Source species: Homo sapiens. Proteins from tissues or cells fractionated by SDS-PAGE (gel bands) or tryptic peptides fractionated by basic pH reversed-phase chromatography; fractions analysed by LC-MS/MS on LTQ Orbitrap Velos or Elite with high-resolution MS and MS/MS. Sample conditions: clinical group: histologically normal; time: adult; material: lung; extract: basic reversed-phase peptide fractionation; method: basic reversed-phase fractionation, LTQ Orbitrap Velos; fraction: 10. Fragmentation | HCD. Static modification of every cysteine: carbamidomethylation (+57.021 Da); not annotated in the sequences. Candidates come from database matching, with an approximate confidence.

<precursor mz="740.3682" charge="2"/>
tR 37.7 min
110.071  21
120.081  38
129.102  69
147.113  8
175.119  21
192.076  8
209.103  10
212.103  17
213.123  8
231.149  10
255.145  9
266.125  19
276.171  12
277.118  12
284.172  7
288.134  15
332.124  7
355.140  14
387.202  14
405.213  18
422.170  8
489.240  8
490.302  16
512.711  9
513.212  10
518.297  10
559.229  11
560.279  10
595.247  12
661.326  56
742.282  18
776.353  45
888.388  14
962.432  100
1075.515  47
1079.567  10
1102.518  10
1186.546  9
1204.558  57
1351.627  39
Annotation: y_1 +R 175.12 | y_4 +GQE 489.24 | y_5 +A 560.28 | y_6 +T 661.33 | y_7 +D 776.35 | y_8 +W 962.43 | y_9 +I 1075.52 | y_10 +E 1204.56 | y_11 +F 1351.63 | b_2 +KF 276.17 | b_3 +E 405.21 | b_4 +I 518.30 | y_10-H2O 1186.55 | b_3-H2O 387.20 | a_4 490.30 | int FE 277.12 | imm F 120.08
Putative IDs:
1. KFEIWDTAGQER	confident, 99%
PTMs: none | Molecular formula: C66H98N18O21 | Error: +4.4 ppm | Intensity explained: 61% | Precursor neutral mass: 1478.722 Da | Stretches of unproven order: G9-E11